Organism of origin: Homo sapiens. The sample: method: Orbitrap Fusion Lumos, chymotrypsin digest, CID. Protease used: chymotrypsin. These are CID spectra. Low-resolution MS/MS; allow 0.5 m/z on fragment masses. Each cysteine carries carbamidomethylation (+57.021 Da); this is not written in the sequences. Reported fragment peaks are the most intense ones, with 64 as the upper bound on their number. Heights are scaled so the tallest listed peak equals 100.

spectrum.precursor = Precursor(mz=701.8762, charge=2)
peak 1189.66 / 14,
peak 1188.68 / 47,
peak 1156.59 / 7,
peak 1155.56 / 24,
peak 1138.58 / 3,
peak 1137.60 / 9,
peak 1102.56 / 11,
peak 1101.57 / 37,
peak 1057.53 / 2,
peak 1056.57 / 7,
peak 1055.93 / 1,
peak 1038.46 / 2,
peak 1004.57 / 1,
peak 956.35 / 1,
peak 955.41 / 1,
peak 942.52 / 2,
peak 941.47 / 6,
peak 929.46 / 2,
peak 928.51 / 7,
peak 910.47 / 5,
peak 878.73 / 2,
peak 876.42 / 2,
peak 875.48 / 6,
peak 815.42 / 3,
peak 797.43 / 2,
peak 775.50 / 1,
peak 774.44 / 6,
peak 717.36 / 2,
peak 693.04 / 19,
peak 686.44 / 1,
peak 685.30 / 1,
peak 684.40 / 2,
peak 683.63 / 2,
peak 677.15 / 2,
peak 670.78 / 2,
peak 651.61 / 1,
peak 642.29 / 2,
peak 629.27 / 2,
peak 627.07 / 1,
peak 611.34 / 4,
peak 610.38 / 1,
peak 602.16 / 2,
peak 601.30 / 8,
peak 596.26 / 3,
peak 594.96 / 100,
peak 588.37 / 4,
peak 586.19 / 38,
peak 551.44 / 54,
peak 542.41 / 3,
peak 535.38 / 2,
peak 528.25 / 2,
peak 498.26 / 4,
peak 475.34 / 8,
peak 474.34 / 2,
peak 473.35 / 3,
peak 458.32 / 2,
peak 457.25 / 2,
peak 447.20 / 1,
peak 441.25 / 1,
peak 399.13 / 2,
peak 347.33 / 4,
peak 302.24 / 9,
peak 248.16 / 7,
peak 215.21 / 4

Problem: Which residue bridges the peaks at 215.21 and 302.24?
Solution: The interval measures 87.03 and matches serine (S), residue mass 87.03.

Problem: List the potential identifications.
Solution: TISPETGEIQVKT (prob. 99%)

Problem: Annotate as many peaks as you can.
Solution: b2+ at 215.21, y2+ at 248.16, b3+ at 302.24, y3+ at 347.33, b4+ at 399.13, y4-NH3+ at 458.32, y4+ at 475.34, b5+ at 528.25, y10++ at 551.44, y5+ at 588.37, y11++ at 594.96, a6+ at 601.30, b6-H2O+ at 611.34, b6+ at 629.27, parent-H2O++ at 693.04, y7+ at 774.44, y7+ isotope at 775.50, b8-H2O+ at 797.43, b8+ at 815.42, y8+ at 875.48, y8+ isotope at 876.42, b9-H2O+ at 910.47, b9+ at 928.51, b9+ isotope at 929.46, b10-H2O+ at 1038.46, b10+ at 1056.57, b10+ isotope at 1057.53, y10+ at 1101.57, y10+ isotope at 1102.56, b11-H2O+ at 1137.60, b11+ at 1155.56, b11+ isotope at 1156.59, y11+ at 1188.68, y11+ isotope at 1189.66

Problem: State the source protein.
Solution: Protocadherin-1 (PCDH1, Q08174), residues 556 to 568.

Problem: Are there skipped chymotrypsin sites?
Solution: None were missed.

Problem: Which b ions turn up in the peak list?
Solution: b2, b3, b4, b5, b6, b8, b9, b10 and b11.

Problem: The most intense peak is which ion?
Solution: That peak, m/z 594.96, is y11++: the last 11 residues (SPETGEIQVKT), charge 2+.